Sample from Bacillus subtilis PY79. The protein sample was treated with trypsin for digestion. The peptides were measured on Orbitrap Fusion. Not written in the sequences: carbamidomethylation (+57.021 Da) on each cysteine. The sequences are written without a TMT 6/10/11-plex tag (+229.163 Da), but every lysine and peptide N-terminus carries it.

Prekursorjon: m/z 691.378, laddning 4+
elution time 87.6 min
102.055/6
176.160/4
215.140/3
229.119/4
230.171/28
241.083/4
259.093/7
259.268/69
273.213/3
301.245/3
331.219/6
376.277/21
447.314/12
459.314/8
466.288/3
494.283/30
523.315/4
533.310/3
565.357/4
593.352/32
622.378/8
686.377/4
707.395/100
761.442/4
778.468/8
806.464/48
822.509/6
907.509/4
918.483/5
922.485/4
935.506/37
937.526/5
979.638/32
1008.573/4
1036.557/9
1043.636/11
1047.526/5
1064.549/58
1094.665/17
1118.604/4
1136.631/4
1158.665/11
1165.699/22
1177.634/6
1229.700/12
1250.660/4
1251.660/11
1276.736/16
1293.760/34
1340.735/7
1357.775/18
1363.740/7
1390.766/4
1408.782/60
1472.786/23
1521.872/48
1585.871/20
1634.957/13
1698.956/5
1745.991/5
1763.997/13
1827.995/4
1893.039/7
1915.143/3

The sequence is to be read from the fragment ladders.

Since the precursor at m/z 691.378 has charge 4+, its neutral mass is 2761.483 Da.

y series, C-terminal residue first, counted from water plus a proton (19.018):
y1 376.277: +357.259 = K(+229.16)
y2 523.315: +147.038 = M(+15.99)
y3 686.377: +163.062 = Y
y4 1043.636: +357.259 = K(+229.16)
y5 1158.665: +115.029 = D
y6 1229.700: +71.035 = A
y8 1472.786: +243.086 = a gap that could be D + Q, or E + N, or G + W
y9 1585.871: +113.085 = L/I
y10 1698.956: +113.085 = L/I
y11 1827.995: +129.039 = E
Interval from the last y ion to the full peptide (MH+): 934.50 = a gap that this step does not resolve

Reading the b ions from the N-terminus, with a proton (1.007) as the start:
b1 331.219: +330.212 = T with the terminal +229.16
b2 494.283: +163.064 = Y
b3 593.352: +99.069 = V
b4 707.395: +114.043 = N
b5 806.464: +99.069 = V
b6 935.506: +129.042 = E
b7 1064.549: +129.043 = E
b8 1177.634: +113.085 = L/I

These steps get as far as TYVNVEELL{243.086}ADKYM[+15.9949]K, leaving the gaps open. Read L as L or I.

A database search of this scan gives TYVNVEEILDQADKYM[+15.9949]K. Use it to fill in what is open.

243.086: DQ, 243.086 by calculation
Calculated mass 2761.482 Da; observed 2761.483 Da.

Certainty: 99%
Peaks accounted for: 102.055 immonium E, 229.119 internal VE, 230.171 tag ion, 241.083 internal EE-H2O, 259.093 internal EE, 331.219 b1, 376.277 y1, 459.314 y2-CH4SO, 466.288 a2, 494.283 b2, 523.315 y2, 565.357 a3, 593.352 b3, 622.378 y3-CH4SO, 686.377 y3, 707.395 b4, 778.468 a5, 806.464 b5, 907.509 a6, 918.483 b6-NH3, 935.506 b6, 979.638 y4-CH4SO, 1036.557 a7, 1043.636 y4, 1047.526 b7-NH3, 1064.549 b7, 1094.665 y5-CH4SO, 1158.665 y5, 1165.699 y6-CH4SO, 1177.634 b8, 1229.700 y6, 1293.760 y7-CH4SO, 1340.735 y7-NH3, 1408.782 y8-CH4SO, 1472.786 y8, 1521.872 y9-CH4SO, 1585.871 y9, 1634.957 y10-CH4SO, 1698.956 y10, 1763.997 y11-CH4SO, 1827.995 y11, 1893.039 y12-CH4SO